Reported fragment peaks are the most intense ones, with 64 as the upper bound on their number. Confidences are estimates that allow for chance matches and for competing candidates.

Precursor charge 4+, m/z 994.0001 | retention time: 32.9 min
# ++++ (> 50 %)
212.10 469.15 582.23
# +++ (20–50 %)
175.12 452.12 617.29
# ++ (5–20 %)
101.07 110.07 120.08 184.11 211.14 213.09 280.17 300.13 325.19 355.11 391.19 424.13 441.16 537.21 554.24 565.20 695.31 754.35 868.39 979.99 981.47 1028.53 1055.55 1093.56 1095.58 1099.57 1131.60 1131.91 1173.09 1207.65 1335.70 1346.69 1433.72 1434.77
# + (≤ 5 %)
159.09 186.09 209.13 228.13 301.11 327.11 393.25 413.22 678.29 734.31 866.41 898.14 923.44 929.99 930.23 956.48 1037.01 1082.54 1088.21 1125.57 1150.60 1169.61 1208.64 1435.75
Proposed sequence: C[Carbamidomethyl]N[Ammonia-loss]PNLLNGQLSSPLHFAAGGGHAEIVQILLNHPETDR (0.40); C[Carbamidomethyl]NPN[Ammonia-loss]LLNGQLSSPLHFAAGGGHAEIVQILLNHPETDR (0.30)
The peaks do not settle the modification site.
Measured neutral mass: 3971.971 Da
Peak assignments (best match): 101.07 immonium Q, 110.07 immonium H, 120.08 immonium F, 175.12 y1, 184.11 internal PN-28, 186.09 internal GQ, 211.14 internal PL, 212.10 internal PN, 228.13 internal NL, 300.13 internal NGQ, 325.19 internal PNL, 327.11 a3, 355.11 b3, 391.19 y3, 413.22 internal LNGQ, 441.16 a4, 452.12 b4-17, 469.15 b4, 554.24 a5, 565.20 b5-17, 582.23 b5, 617.29 y5, 678.29 b6-17, 695.31 b6, 754.35 y6, 868.39 y7, 898.14 y25(3+), 981.47 y8, 1028.53 y19(2+), 1055.55 y30(3+), 1093.56 y31(3+), 1099.57 y21(2+), 1173.09 y22(2+), 1207.65 y10, 1335.70 y11, 1346.69 y25(2+), 1433.72 y27(2+), 1434.77 y12

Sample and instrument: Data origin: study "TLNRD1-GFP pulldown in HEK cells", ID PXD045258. Sample species: Homo sapiens. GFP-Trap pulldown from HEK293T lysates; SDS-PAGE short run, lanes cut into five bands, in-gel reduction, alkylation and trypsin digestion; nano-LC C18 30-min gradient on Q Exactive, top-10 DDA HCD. Digestion enzyme: trypsin. The fragmentation method was HCD, and the measurements were made on Orbitrap Fusion Lumos.